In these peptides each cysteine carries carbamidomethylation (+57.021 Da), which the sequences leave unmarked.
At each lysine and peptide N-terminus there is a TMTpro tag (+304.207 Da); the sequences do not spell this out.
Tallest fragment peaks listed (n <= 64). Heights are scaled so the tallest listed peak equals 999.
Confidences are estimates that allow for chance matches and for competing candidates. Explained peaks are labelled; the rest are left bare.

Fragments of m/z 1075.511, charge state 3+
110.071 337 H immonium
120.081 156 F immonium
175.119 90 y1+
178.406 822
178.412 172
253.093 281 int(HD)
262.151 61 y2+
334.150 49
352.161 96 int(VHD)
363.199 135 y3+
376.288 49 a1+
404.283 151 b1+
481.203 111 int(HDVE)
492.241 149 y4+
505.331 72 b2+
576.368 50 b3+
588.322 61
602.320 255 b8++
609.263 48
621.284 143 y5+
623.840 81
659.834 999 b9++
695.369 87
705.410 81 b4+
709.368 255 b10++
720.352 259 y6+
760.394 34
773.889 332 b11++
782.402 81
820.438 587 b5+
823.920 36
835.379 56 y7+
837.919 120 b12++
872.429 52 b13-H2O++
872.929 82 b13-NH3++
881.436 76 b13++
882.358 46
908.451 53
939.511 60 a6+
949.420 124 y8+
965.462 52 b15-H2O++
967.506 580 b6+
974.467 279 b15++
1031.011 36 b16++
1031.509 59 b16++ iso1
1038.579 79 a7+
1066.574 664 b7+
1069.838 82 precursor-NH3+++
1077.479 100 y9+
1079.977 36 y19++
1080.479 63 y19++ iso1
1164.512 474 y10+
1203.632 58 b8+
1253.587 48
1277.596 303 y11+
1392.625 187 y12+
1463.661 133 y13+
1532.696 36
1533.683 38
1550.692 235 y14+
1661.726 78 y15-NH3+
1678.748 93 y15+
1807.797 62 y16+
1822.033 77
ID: VTAEDFVHDVEQSADISQNDVEETSR (confident)
Mods: only the fixed ones
Calculated mass: 3223.5078 Da
Cleavages seen: 25 of 25
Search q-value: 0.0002
Protein match: Zinc finger protein 462 (ZNF462, Q96JM2)
Neutral mass: 3223.511 Da
Stretches of unproven order: none

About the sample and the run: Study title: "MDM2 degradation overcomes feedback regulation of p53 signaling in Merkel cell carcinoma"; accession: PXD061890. The sample comes from Homo sapiens. Protease used: trypsin. How were the spectra acquired? On Orbitrap Fusion Lumos, using HCD.